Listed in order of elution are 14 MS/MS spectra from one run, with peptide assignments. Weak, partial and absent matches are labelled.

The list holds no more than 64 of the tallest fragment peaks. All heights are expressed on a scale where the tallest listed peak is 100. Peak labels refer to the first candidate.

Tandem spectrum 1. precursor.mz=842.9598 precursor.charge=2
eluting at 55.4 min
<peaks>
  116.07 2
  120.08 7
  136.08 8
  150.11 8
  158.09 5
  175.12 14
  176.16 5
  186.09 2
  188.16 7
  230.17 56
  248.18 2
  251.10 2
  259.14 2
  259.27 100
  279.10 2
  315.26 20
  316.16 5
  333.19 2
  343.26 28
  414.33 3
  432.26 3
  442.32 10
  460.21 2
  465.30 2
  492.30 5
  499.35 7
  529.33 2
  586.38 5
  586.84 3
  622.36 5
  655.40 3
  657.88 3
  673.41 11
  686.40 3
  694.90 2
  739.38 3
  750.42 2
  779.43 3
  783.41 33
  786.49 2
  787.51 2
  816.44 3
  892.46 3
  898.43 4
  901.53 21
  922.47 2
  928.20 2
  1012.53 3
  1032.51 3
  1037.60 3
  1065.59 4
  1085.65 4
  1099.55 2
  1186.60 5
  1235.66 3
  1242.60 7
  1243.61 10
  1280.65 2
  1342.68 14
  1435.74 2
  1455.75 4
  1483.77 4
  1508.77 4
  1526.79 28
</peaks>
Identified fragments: cleaved tag 230.17; y7 783.41; b1 343.26; b7 901.53; a1 315.26; y1 175.12; b5 673.41; y12+i 1243.61; b2 442.32; Imm-Y 136.08; y12 1242.60; b3 499.35; b4 586.38; y1-17 158.09; y3-17 316.16; y8 898.43; b5-18 655.40; a2 414.33; y4 432.26; y2-17 259.14; y3 333.19; b6 786.49
Likeliest peptide: [TMT6plex]-LVGSSIDYTSVGTR at M+1
ID confidence: 0.99
Monoisotopic mass: 1682.9042 Da
Residues whose order the peaks leave open: Y8-S10, G12-T13

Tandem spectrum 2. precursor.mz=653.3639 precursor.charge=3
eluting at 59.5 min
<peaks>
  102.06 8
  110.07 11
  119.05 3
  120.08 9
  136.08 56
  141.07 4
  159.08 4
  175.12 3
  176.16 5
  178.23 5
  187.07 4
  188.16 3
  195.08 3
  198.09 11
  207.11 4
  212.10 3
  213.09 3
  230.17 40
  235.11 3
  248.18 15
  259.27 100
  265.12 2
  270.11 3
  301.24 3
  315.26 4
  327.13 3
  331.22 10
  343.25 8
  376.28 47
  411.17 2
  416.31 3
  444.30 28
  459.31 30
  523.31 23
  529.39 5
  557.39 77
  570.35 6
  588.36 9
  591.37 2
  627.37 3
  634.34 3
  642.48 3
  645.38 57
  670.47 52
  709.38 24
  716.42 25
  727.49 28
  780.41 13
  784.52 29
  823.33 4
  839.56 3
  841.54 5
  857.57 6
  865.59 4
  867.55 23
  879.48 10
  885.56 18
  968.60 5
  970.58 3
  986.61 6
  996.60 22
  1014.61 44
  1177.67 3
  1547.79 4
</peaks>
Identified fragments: b3 557.39; y4-64 645.38; Imm-Y 136.08; b4 670.47; y1 376.28; b8 1014.61; cleaved tag 230.17; y2-64 459.31; b6 784.52; b2 444.30; b5 727.49; y5-64 716.42; y4 709.38; b7-18 867.55; y2 523.31; b8-18 996.60; b7 885.56; y5 780.41; b1 331.22; y6-64 879.48; y3-64 588.36; Imm-E 102.06; a8 986.61; a7 857.57; a3 529.39; internal GT-18 141.07; internal YA-28 207.11; internal GT 159.08; internal GE 187.07; b9 1177.67; internal YA 235.11; a2 416.31; y3-18 634.34; a4 642.48
Likeliest peptide: [TMT6plex]-TILIGGTEYAGEM[Oxidation]K[TMT6plex] at M+1
ID confidence: 0.99
Monoisotopic mass: 1956.0644 Da
Residues whose order the peaks leave open: G11-E12

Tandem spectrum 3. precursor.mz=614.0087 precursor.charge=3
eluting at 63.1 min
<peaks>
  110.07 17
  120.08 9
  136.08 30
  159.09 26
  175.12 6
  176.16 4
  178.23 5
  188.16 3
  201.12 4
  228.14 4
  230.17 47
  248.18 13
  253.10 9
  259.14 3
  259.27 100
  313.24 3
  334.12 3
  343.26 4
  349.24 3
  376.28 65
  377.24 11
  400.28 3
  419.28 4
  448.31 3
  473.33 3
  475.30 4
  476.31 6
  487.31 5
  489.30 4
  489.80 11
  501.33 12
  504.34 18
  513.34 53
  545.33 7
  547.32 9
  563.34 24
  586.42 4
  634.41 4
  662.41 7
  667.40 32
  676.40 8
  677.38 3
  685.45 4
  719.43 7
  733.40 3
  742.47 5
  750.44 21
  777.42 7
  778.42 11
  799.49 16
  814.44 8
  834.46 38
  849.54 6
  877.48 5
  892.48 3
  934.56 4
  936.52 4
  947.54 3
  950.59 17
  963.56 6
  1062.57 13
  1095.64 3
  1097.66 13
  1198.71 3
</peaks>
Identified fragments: y1 376.28; y2 513.34; cleaved tag 230.17; b6 834.46; Imm-Y 136.08; b3 563.34; Imm-H 110.07; b8 1062.57; b1 377.24; Imm-F 120.08; y3 676.40; b4 662.41; b3-18 545.33; b5 719.43; b2 476.31; a4 634.41; a1 349.24; y5 892.48; b7 947.54; a2 448.31
Likeliest peptide: [TMT6plex]-FVSVGDLDTYHK[TMT6plex] at M+1
ID confidence: 0.99
Monoisotopic mass: 1837.9980 Da
Residues whose order the peaks leave open: none

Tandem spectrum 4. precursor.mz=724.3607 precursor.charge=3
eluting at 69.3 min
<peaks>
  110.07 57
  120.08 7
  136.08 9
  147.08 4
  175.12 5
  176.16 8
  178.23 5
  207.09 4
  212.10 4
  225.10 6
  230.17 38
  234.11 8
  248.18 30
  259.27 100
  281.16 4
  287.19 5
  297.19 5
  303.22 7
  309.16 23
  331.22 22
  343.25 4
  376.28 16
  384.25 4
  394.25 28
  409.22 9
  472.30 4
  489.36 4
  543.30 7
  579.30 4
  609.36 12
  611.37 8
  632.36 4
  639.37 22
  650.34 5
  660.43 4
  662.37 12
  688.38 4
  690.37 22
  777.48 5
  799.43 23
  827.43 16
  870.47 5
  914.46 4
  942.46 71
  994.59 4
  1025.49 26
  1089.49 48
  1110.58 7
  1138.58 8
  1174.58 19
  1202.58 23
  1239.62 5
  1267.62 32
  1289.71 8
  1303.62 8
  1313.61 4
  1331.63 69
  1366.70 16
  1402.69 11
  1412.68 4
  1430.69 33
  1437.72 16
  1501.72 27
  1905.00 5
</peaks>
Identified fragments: b6 942.46; b9 1331.63; Imm-H 110.07; b7 1089.49; cleaved tag 230.17; b10 1430.69; b9-64 1267.62; b11 1501.72; b7-64 1025.49; b8 1202.58; a5 799.43; b4 690.37; a8 1174.58; b11-64 1437.72; b5 827.43; a4 662.37; a10 1402.69; internal ALHS 409.22; y2 234.11; a9 1303.62; b8-64 1138.58; b3 543.30; Imm-F 120.08; y1 147.08; b10-18 1412.68; a6 914.46; b9-18 1313.61
Likeliest peptide: [TMT6plex]-Q[Ammonia-loss]TTFHDM[Oxidation]IEVALHSVSQ
ID confidence: 0.70

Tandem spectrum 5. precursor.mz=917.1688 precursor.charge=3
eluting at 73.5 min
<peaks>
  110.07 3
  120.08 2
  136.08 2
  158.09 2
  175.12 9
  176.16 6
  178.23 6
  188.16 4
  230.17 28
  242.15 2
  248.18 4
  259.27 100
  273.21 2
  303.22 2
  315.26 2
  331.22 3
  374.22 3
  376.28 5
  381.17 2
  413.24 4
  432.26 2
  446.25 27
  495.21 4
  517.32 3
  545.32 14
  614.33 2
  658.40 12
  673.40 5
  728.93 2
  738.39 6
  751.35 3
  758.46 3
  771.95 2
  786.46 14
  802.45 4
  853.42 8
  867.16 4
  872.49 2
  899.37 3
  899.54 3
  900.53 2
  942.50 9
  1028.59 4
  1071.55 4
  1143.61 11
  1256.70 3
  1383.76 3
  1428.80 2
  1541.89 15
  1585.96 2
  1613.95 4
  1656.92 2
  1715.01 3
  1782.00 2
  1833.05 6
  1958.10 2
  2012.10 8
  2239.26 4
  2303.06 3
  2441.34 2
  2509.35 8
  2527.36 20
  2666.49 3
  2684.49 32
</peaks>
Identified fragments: cleaved tag 230.17; b2 446.25; y12-64 1541.89; b3 545.32; b5 786.46; b4 658.40; b8 1143.61; y9-64 942.50; y1 175.12; b14-64 2012.10; y11-17(2+) 738.39; y6 673.40; y10-64 1071.55; b7 1028.59; y18-64 2239.26; y7 802.45; b10 1613.95; b1 331.22; a3 517.32; a5 758.46; b6 899.54; b9 1256.70; a1 303.22; y13-64 1656.92; y1-17 158.09; a10 1585.96; y4 432.26; y11-64 1428.80; b12-18 1782.00
Likeliest peptide: [TMT6plex]-TDVLQLEDLK[TMT6plex]EGM[Oxidation]ELQGTVR at M+1
ID confidence: 0.99
Monoisotopic mass: 2747.4781 Da
Residues whose order the peaks leave open: E11-M13, L15-Q16, G17-V19

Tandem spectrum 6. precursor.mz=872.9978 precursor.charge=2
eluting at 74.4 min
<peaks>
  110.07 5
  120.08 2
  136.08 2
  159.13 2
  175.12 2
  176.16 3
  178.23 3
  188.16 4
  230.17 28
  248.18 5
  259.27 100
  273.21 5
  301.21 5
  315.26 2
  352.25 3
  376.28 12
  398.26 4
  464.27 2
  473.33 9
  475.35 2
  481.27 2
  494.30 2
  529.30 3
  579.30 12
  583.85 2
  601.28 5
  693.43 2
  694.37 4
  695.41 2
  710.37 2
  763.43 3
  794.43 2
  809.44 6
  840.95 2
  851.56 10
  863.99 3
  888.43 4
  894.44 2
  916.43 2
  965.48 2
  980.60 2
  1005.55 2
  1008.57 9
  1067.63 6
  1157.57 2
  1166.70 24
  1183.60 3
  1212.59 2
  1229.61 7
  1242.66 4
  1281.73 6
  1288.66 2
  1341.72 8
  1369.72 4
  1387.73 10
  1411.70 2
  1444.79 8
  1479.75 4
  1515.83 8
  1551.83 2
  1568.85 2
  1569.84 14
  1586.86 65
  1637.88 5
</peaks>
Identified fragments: none made
Likeliest peptide: no confident match

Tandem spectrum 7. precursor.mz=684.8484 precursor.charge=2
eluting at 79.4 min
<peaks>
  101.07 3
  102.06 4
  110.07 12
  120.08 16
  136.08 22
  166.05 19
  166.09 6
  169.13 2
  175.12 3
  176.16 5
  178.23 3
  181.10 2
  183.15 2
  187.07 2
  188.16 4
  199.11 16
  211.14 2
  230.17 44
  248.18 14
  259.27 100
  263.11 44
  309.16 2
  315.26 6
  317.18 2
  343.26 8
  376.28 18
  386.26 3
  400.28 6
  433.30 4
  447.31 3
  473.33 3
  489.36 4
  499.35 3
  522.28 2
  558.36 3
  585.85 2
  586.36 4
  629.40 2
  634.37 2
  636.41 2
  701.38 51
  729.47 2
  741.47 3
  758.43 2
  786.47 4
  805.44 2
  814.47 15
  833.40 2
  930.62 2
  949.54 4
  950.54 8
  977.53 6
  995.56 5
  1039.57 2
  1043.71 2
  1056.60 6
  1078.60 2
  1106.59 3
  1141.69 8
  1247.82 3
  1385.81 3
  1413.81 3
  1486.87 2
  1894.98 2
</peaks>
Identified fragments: b4 701.38; y2 263.11; cleaved tag 230.17; Imm-Y 136.08; y1 166.05; y2-64 199.11; b5 814.47; a6+i 950.54; b1 343.26; a1 315.26; b2 400.28; b6 977.53; b3 586.36; a5 786.47; a6 949.54; y1-64 102.06; a3 558.36; Imm-Q 101.07
Likeliest peptide: [TMT6plex]-IGWDLYQPM[Oxidation] at M+1
ID confidence: 0.98
Monoisotopic mass: 1366.6794 Da
Residues whose order the peaks leave open: none

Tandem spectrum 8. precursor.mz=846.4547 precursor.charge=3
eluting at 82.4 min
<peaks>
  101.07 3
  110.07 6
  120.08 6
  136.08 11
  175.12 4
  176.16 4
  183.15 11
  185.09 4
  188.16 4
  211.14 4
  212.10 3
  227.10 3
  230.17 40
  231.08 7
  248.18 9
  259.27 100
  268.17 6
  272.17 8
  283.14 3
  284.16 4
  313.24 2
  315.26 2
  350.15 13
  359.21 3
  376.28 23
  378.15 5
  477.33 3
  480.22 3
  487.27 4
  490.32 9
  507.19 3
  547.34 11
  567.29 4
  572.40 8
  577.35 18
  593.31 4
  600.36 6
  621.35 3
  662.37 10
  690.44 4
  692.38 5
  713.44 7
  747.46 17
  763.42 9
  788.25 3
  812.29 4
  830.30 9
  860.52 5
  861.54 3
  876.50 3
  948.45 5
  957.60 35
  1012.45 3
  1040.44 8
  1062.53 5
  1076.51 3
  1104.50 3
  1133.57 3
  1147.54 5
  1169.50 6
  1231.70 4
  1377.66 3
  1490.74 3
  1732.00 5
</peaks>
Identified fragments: cleaved tag 230.17; y1 376.28; y4 747.46; b4 713.44; y5 860.52
Likeliest peptide: [TMT6plex]-VRIDGEM[Oxidation]AELSDDIELEK[TMT6plex] at M+1
ID confidence: 0.30

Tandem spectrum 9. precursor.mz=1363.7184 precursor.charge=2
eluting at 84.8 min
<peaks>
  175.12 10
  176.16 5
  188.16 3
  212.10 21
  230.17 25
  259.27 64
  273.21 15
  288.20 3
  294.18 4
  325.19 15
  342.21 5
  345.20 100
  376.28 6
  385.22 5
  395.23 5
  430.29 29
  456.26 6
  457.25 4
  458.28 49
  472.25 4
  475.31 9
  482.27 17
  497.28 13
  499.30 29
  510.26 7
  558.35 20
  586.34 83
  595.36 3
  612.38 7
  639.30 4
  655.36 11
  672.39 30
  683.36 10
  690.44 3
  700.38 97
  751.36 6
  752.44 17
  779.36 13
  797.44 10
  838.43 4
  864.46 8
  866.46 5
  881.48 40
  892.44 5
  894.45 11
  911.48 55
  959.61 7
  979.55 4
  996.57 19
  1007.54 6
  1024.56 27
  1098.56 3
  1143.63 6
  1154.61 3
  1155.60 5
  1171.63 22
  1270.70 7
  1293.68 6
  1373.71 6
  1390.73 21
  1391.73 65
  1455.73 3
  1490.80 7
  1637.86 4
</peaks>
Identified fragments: b1 345.20; b4 700.38; b3 586.34; y13-64+i 1391.73; b6 911.48; b2 458.28; y8-64 881.48; a4 672.39; a2 430.29; y4 499.30; b7 1024.56; cleaved tag 230.17; b8 1171.63; internal NP 212.10; y13-64 1390.73; a3 558.35; a7 996.57; y7-64 752.44; y4-17 482.27; internal PNI 325.19; b6-17 894.45; b5 797.44; y1 175.12; b4-17 683.36; internal PPVTD 510.26; b9 1270.70; y5 612.38; y12-64 1293.68; a8 1143.63; b7-17 1007.54; internal PPVT 395.23; y3-17 385.22; internal VPP 294.18; internal PPVTDE 639.30; internal PNIF 472.25; y5-17 595.36; b8-17 1154.61; y2 288.20
Likeliest peptide: [TMT6plex]-DIQNPNIFVPPVTDEGM[Oxidation]IPNLR at M+2
ID confidence: 0.98
Monoisotopic mass: 2723.4155 Da
Residues whose order the peaks leave open: P10-M17, P19-N20

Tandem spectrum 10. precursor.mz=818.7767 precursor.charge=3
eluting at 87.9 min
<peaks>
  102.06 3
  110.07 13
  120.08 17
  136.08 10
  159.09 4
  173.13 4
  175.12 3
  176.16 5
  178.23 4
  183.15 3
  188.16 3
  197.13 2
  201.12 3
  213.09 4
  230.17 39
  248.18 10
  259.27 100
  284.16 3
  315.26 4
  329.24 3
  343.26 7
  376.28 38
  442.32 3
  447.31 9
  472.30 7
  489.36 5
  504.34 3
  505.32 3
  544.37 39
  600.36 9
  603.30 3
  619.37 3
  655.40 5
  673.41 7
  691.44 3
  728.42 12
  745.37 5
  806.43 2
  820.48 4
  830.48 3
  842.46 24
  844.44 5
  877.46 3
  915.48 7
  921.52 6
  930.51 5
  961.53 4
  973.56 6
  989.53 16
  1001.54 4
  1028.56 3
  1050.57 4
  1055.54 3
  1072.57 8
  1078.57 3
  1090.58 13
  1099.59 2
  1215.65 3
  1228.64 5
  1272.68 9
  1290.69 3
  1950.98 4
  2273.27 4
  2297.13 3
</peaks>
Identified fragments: y3 544.37; cleaved tag 230.17; y1 376.28; b5 842.46; Imm-F 120.08; b6 989.53; b7 1090.58; b4 728.42; y2 447.31; b9-18 1272.68; b3 600.36; b7-18 1072.57; b1 343.26; y4 673.41; b2 472.30; y6 921.52; y4-18 655.40; a1 315.26; a6 961.53; internal LS-28 173.13; y7 1050.57; y5 820.48; internal LS 201.12; b9 1290.69; Imm-E 102.06
Likeliest peptide: [TMT6plex]-IEQQNFTLSIETFEPAK[TMT6plex] at M+1
ID confidence: 0.90
Monoisotopic mass: 2452.3255 Da
Residues whose order the peaks leave open: L8-S9

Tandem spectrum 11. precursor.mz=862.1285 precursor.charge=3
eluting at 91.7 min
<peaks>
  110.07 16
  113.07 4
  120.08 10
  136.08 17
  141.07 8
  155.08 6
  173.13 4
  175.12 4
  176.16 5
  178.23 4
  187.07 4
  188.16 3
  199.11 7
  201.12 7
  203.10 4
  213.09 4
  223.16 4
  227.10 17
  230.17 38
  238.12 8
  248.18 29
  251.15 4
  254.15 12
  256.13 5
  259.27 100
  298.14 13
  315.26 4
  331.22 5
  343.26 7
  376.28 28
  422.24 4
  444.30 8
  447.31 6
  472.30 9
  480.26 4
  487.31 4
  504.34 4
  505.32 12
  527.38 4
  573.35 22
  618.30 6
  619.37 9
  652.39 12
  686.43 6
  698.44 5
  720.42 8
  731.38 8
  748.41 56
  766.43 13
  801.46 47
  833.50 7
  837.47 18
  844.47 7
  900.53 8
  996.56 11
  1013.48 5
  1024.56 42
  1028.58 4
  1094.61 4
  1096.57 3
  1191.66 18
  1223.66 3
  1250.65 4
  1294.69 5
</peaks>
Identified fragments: b4 748.41; b6 1024.56; cleaved tag 230.17; y1 376.28; y5 837.47; y9 1191.66; Imm-Y 136.08; internal PEA 298.14; y4 766.43; y2 505.32; y3 652.39; a6 996.56; Imm-F 120.08; b2 472.30; b3 619.37; internal PGT-18 238.12; a4 720.42; a2 444.30; b1 343.26; internal PGT 256.13; y8 1094.61; b8 1250.65; y2-18 487.31; a1 315.26
Likeliest peptide: [TMT6plex]-IEFELYPEAAPGTVANFEK[TMT6plex] at M+1
ID confidence: 0.99
Monoisotopic mass: 2582.3674 Da
Residues whose order the peaks leave open: L5-Y6, P7-E8, G12-V14

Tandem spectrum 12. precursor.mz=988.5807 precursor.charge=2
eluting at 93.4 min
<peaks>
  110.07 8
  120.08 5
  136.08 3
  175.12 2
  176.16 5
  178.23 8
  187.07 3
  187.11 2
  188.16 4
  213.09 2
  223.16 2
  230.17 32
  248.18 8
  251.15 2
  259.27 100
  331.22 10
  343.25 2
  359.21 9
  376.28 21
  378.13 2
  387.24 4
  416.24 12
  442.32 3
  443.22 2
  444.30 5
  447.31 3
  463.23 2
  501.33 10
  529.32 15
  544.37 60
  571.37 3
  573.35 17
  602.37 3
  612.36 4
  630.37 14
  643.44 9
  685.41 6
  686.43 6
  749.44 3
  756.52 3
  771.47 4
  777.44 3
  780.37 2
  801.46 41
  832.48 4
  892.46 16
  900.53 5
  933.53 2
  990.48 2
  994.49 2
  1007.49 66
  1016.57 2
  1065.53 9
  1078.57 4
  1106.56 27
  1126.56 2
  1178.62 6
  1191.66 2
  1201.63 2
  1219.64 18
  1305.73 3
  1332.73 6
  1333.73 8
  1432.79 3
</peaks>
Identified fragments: b7 1007.49; y3 544.37; cleaved tag 230.17; b8 1106.56; y1 376.28; b9 1219.64; b6 892.46; b3 529.32; b4 630.37; b2 416.24; a3 501.33; a1 331.22; b1 359.21; y4 643.44; b10+i 1333.73; b10 1332.73; Imm-F 120.08; b4-18 612.36; a8 1078.57; b5 777.44; a5 749.44; y5 756.52; y2 447.31; a4 602.37; b9-18 1201.63; a9 1191.66; internal FDD 378.13; internal DDVL 443.22
Likeliest peptide: [TMT6plex]-EGLTFDDVLLVPAK[TMT6plex] at M+1
ID confidence: 0.99
Monoisotopic mass: 1974.1443 Da
Residues whose order the peaks leave open: none

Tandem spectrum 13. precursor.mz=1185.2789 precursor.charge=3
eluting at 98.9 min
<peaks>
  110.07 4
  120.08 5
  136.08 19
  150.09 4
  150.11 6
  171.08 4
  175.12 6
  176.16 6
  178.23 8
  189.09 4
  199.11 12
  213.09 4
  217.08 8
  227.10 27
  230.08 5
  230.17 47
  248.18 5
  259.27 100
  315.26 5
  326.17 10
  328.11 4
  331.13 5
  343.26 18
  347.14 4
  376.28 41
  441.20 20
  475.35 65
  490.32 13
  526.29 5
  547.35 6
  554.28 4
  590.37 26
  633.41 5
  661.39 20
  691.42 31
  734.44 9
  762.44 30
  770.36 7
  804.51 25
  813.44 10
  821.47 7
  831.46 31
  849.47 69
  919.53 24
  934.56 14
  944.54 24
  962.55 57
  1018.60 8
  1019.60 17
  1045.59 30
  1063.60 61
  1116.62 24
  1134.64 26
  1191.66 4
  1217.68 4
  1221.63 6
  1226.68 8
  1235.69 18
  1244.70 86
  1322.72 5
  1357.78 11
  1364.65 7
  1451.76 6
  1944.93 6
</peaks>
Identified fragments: y9 1244.70; b6 849.47; y2 475.35; b8 1063.60; b7 962.55; cleaved tag 230.17; y1 376.28; b6-18 831.46; y4 691.42; b8-18 1045.59; b5 762.44; internal PE 227.10; y3 590.37; b9 1134.64; y5 804.51; y6 919.53; b9-18 1116.62; b7-18 944.54; internal PEVD 441.20; b4 661.39; Imm-Y 136.08; b10 1235.69; b1 343.26; y7+i 1019.60; a7 934.56; b2 490.32; internal PE-28 199.11; y10 1357.78; internal PEV 326.17; a5 734.44; y7 1018.60; y9-18 1226.68; internal SE 217.08; a6 821.47; b16 1944.93; b12 1451.76; b3 547.35; b11 1322.72; internal DN 230.08; a1 315.26; Imm-F 120.08; internal TDN 331.13; b10-18 1217.68; internal TS 189.09; internal TS-18 171.08; internal PEVDL 554.28
Likeliest peptide: [TMT6plex]-LFGNTSITATSETDNYSYIPEVDLTDVK[TMT6plex] at M+2
ID confidence: 0.98
Monoisotopic mass: 3550.7972 Da
Residues whose order the peaks leave open: T13-Y16, S17-Y18, P20-E21

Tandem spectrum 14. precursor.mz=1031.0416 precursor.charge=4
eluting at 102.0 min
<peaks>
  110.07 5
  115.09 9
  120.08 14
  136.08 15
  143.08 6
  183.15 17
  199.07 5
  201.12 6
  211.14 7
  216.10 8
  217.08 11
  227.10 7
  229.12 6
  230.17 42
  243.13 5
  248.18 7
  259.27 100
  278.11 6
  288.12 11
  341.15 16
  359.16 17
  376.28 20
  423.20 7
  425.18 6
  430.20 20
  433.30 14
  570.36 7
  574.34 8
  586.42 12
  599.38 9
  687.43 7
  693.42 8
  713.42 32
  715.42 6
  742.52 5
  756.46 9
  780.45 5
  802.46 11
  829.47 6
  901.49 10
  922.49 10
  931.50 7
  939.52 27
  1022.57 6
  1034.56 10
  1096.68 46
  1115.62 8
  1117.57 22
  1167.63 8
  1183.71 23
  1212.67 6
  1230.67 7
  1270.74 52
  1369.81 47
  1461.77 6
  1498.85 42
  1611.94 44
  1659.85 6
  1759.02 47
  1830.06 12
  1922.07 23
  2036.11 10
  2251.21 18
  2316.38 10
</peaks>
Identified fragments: cleaved tag 230.17; b5 713.42; b7 939.52; y1 376.28; Imm-Y 136.08; y2 433.30; b7-17 922.49; y7 1034.56; b4 599.38; y5 756.46; b9 1167.63; y3 570.36; Imm-H 110.07
Likeliest peptide: [TMT6plex]-AALNNPEVEVVAVN[Deamidated]DLTDANMLAHLLQYDSVHGK[TMT6plex] at M+1
ID confidence: 0.40
Alternative assignments: [TMT6plex]-AALNNPEVEVVAVNDLTDAN[Deamidated]MLAHLLQYDSVHGK[TMT6plex] at M+1 0.30; [TMT6plex]-AALNNPEVEVVAVNDLTDANMLAHLLQYDSVHGK[TMT6plex] at M+2 0.15; [TMT6plex]-AALNNPEVEVVAVNDLTDANMLAHLLQ[Deamidated]YDSVHGK[TMT6plex] at M+1 0.05
The extra dalton could be deamidation or an isotope peak.

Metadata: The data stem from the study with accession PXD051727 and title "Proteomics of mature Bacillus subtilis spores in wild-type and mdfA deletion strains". Sample source (organism): Bacillus subtilis PY79. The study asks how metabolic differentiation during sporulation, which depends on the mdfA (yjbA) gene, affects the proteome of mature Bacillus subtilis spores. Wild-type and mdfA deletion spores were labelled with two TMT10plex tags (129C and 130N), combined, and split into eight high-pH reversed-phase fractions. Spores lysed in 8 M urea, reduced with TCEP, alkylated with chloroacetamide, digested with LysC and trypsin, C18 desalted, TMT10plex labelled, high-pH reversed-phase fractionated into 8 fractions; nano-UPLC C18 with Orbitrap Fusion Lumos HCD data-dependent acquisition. Recorded for this sample: strain: PY79; material: mature spores; extract: high pH reversed-phase peptide fraction; fraction: 4. Enzymatic digestion was performed using trypsin.